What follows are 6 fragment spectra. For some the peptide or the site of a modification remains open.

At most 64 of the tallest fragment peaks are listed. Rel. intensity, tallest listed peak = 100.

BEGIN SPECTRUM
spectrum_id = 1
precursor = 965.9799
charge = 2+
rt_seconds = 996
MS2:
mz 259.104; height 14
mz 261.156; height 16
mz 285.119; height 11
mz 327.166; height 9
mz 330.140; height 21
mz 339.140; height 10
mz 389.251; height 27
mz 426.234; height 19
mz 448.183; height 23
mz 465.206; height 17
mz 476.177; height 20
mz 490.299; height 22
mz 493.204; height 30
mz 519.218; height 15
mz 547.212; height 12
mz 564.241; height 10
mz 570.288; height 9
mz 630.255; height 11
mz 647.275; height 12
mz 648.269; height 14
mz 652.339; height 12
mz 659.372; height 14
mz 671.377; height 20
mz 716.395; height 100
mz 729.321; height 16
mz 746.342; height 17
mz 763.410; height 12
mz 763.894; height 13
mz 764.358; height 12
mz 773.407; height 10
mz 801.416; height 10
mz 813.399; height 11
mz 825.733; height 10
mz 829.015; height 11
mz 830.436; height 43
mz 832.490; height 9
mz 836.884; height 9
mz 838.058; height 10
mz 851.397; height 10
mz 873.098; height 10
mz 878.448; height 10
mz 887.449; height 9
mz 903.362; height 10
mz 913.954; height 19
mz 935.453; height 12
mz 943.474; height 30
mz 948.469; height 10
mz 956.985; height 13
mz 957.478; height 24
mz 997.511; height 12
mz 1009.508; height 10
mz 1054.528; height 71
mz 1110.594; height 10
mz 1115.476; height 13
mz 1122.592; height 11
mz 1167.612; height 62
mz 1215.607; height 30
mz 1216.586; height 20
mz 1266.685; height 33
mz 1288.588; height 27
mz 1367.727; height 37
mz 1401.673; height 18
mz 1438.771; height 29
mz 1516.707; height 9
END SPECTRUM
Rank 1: ASGNYATVISHNPETK[+114.0317]K
Confidence: 75%
Also possible: ASGNYATVISHNPETKK[+114.0317] (prob. 15%)
Positional isomers that this scan does not fully resolve.
Peak labels for the first candidate:
716.395	y5
1054.528	y8
1167.612	y9
830.436	y6
1367.727	y11
1266.685	y10
1215.607	b12
493.204	b5
1438.771	y12
957.478	precursor-NH3^2
490.299	y3
330.140	b4
476.177	b5-NH3
746.342	b8-H2O
648.269	b7-NH3
259.104	SGN internal
956.985	precursor-H2O^2
647.275	b7-H2O
764.358	b8
547.212	b6-NH3
813.399	y6-NH3
878.448	y15-NH3^2
564.241	b6
801.416	y13^2

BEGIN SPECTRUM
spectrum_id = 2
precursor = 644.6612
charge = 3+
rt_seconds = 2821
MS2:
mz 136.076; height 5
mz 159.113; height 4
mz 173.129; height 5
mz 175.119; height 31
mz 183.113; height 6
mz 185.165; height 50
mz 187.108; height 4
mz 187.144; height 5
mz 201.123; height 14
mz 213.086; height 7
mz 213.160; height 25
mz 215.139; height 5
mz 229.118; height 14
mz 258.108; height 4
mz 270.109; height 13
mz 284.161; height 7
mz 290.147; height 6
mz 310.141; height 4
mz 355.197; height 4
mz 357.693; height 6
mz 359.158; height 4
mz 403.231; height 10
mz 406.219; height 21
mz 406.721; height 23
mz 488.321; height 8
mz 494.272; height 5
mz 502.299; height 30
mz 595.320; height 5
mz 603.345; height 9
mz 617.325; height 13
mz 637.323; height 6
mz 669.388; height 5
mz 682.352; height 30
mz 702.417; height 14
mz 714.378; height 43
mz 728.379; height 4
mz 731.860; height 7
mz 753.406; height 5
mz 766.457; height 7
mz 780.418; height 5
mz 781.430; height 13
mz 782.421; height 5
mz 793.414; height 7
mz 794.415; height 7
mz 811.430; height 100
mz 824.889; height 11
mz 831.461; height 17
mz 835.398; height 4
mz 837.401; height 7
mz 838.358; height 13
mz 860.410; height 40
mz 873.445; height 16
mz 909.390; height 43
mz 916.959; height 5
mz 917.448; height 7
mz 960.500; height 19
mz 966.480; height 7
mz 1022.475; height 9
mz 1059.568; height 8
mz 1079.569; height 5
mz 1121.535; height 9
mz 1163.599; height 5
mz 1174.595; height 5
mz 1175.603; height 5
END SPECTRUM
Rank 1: VLAGETLSVNDPPDVLDR and a sodium ion in place of a proton (+21.982 Da), position not fixed by the fragments
Confidence: 90%
Peak labels:
811.430	y7
185.165	a2
714.378	y6
860.410	y16^2
175.119	y1
502.299	y4
213.160	b2
406.219	y7^2
229.118	LD internal
201.123	LS internal
617.325	y5
824.889	y15^2
403.231	y3
1121.535	b11
213.086	DP internal
794.415	b8 13C
793.414	b8
357.693	y6^2
290.147	y2
637.323	PPDVLD internal
183.113	LS-H2O internal
916.959	y17^2
173.129	LS-CO internal
215.139	TL internal
187.144	TL-CO internal
187.108	SV internal
310.141	DPP internal
159.113	SV-CO internal

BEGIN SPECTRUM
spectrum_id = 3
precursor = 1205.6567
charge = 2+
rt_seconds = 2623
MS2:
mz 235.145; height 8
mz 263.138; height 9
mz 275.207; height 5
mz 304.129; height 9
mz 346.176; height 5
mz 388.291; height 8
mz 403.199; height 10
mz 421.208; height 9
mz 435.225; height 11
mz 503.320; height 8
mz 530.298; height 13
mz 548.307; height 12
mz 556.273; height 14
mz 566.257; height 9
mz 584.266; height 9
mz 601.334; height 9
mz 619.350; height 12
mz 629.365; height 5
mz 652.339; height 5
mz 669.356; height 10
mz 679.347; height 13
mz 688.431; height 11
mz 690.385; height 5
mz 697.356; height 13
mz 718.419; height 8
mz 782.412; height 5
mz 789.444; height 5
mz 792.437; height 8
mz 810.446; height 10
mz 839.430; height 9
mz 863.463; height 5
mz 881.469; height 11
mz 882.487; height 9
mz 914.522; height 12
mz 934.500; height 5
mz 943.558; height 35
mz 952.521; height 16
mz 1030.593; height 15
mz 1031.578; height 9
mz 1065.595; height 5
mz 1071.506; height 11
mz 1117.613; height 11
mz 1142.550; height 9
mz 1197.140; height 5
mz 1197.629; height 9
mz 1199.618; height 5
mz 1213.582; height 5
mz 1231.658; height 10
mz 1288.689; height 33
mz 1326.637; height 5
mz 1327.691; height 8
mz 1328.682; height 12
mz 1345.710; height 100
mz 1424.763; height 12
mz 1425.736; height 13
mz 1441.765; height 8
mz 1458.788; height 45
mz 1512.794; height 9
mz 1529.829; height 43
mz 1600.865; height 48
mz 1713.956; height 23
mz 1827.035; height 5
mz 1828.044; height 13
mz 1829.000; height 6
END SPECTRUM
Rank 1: YVASYLLAALGGNSSPSAK[+57.0215]DIKK
Confidence: 75%
Peak labels:
1345.710	y13
1600.865	y16
1458.788	y14
1529.829	y15
943.558	y8
1288.689	y12
1713.956	y17
952.521	b9
1030.593	y9
556.273	a5
679.347	b6-H2O
697.356	b6
1328.682	y13-NH3
881.469	b8
435.225	ASYL internal
688.431	y5
1117.613	y10
669.356	a6
403.199	b4-H2O
1231.658	y11
810.446	b7
584.266	b5
263.138	b2
566.257	b5-H2O
421.208	b4
1512.794	y15-NH3
1441.765	y14-NH3
388.291	y3
1327.691	y13-H2O
792.437	b7-H2O
235.145	a2
503.320	y4
275.207	y2
1197.140	precursor-NH3^2
1065.595	b10
863.463	b8-H2O
934.500	b9-H2O
1827.035	y18

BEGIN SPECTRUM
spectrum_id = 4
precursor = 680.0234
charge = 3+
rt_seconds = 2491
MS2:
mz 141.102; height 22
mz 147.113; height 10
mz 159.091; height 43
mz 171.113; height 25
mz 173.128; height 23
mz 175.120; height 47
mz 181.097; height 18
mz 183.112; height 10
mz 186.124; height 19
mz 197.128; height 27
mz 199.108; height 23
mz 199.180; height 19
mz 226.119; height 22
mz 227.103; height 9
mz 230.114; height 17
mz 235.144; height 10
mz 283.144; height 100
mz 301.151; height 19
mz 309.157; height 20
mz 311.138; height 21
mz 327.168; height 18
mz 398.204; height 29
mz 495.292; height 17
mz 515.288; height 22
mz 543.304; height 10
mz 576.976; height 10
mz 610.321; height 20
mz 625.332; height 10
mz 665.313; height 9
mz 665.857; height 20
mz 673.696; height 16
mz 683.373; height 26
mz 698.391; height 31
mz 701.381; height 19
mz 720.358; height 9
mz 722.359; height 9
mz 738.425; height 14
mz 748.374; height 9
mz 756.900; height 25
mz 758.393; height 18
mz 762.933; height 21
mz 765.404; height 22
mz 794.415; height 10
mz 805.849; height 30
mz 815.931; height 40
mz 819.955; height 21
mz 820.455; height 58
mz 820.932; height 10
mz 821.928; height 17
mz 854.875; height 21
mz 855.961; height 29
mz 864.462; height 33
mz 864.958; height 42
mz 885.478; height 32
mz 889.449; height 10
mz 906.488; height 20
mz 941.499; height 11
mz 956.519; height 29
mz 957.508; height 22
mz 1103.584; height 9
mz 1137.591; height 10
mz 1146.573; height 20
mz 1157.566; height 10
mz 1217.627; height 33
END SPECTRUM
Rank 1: YFPTQALNFAFKDK[+57.0215]YK
Confidence: 70%
Peak labels:
283.144	a2
864.958	y14^2 13C
815.931	y13^2
864.462	y14^2
1217.627	y9
885.478	y6
855.961	y14-NH3^2
956.519	y7
398.204	PTQA internal
756.900	y12-NH3^2
765.404	y12^2
311.138	b2
309.157	PTQ-H2O internal
665.857	y10^2
610.321	y4
701.381	y11^2
301.151	TQA internal
327.168	PTQ internal
495.292	y3
738.425	y5
147.113	y1
625.332	PTQALN internal
1103.584	y8

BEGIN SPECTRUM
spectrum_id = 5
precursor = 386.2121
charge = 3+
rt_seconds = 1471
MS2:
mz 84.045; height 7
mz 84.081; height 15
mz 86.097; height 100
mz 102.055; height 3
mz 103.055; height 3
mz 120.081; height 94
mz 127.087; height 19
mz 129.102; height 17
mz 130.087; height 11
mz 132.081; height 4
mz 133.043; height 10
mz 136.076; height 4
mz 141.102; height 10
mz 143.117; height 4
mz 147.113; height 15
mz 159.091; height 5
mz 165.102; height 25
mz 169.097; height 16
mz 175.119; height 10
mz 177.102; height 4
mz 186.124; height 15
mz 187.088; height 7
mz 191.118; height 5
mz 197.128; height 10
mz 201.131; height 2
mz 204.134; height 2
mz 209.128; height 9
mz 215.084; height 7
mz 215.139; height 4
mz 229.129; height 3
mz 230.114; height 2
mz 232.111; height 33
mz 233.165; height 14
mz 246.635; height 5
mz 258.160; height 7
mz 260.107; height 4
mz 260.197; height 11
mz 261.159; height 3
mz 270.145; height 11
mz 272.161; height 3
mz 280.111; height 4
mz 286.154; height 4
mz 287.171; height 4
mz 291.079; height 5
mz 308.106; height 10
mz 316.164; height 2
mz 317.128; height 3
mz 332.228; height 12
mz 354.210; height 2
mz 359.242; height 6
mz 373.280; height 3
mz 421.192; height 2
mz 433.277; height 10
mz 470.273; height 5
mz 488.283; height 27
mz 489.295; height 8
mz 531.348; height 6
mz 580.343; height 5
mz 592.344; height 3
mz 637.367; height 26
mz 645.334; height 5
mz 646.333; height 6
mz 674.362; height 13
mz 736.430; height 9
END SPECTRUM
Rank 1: LFC[+57.0215]VGFTK[+57.0215]K
Confidence: 75%
Peak labels:
86.097	Imm-L/I
120.081	Imm-F
232.111	C[+57.0215]V-CO internal
637.367	y5
129.102	y1-H2O
84.081	Imm-K-NH3
147.113	y1
233.165	a2
332.228	y2
130.087	y1-NH3
308.106	FC[+57.0215] internal
133.043	Imm-C(cam)
433.277	y3
736.430	y6
580.343	y4
260.107	C[+57.0215]V internal
287.171	TK[+57.0215] internal
280.111	FC[+57.0215]-CO internal
317.128	C[+57.0215]VG internal
261.159	b2
421.192	b3

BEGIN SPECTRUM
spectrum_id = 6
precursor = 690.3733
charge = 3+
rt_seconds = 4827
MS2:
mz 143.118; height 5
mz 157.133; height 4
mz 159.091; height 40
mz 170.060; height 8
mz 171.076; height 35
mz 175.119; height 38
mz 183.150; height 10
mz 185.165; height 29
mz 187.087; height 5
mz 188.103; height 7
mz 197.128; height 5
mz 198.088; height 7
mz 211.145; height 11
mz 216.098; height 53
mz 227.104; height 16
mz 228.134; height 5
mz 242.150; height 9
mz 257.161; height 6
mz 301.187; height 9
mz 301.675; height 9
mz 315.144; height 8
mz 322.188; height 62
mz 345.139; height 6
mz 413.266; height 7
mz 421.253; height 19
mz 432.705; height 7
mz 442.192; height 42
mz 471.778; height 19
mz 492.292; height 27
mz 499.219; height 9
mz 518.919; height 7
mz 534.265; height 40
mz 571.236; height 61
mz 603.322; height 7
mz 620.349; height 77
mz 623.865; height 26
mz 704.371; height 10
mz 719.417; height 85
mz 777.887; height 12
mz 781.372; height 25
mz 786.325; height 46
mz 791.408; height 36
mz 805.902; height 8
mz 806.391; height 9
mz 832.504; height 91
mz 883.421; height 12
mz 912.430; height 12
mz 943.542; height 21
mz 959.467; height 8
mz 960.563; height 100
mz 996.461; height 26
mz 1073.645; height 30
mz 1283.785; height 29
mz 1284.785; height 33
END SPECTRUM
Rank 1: [+57.0215]-ASPESQEPLIQLVQAFVR
Confidence: 70%
Peak labels:
960.563	y8
832.504	y7
719.417	y6
620.349	y5
571.236	PESQE internal
216.098	b2
786.325	b7
442.192	b4
175.119	y1
1284.785	y11 13C
1073.645	y9
1283.785	y11
492.292	y4
996.461	b9
943.542	y8-NH3
421.253	y3
227.104	PE internal
211.145	PL internal
183.150	PL-CO internal
242.150	IQ internal
603.322	y5-NH3
188.103	a2
198.088	b2-H2O
345.139	ESQ internal
257.161	y2-NH3
228.134	VQ internal

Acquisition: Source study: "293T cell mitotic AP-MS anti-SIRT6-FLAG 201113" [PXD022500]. Source organism: Homo sapiens. Recorded for this sample: strain: HEK293T; material: cells; treatment: paclitaxel (mitotic arrest); time: mitosis; medium: DMEM with 10% fetal bovine serum; extract: anti-FLAG immunoprecipitation, in-gel digest. The protease used was trypsin. The spectra come from Q Exactive HF, and fragmentation was by HCD.